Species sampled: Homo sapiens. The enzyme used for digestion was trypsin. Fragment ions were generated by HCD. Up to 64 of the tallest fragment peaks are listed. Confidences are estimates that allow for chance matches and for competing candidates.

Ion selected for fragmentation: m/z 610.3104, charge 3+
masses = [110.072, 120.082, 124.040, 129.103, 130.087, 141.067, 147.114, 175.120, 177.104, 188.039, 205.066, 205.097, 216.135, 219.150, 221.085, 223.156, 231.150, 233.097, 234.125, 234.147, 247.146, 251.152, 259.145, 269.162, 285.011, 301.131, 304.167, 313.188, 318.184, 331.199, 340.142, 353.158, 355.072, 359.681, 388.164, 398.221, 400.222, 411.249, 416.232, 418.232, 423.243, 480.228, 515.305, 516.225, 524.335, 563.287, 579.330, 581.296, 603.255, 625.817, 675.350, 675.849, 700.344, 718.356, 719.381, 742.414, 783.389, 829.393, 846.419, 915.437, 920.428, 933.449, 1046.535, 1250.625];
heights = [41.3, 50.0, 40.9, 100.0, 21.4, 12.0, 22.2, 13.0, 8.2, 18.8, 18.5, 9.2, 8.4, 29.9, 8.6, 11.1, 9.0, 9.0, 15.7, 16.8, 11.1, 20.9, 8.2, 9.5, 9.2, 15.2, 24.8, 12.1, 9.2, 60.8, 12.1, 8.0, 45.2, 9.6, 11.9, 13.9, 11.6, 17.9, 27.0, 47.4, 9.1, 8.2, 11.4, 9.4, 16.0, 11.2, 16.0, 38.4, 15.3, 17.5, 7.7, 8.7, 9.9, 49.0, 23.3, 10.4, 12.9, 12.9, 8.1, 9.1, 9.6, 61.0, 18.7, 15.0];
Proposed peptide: GM(+15.99)KFVGFISQHYSPSK (99%)
Elemental formula: C84H125N21O23S
Precursor error: +6.3 ppm
Share of listed intensity explained: 71%
Backbone bonds with an ion: 12 of 15
Protein: Raftlin-2 (RFTN2, Q52LD8)
Taxon: Homo sapiens
Observed mass: 1827.909 Da
Order taken from the database: G1-M2, K3-F4, G6-F7
Annotation: 147.114: y1; 234.147: y2; 331.199: y3; 418.232: y4; 581.296: y5; 718.356: y6; 359.681: y6^2; 846.419: y7; 933.449: y8; 1046.535: y9; 1250.625: y11; 625.817: y11^2; 675.350: y12^2; 205.066: b2; 480.228: b4; 783.389: b7; 129.103: y1-18; 130.087: y1-17; 216.135: y2-18; 313.188: y3-18; 400.222: y4-18; 563.287: y5-18; 700.344: y6-18; 829.393: y7-17; 915.437: y8-18; 141.067: b2-64; 269.162: b3-64; 416.232: b4-64; 177.104: int(GF-28); 205.097: int(GF); 219.150: int(FV-28); 247.146: int(FV); 301.131: int(HY); 304.167: int(FVG); 318.184: int(GFI); 353.158: int(SQH); 388.164: int(HYS); 516.225: int(SQHY); 110.072: H immonium; 120.082: F immonium; 675.849: y12^2 13C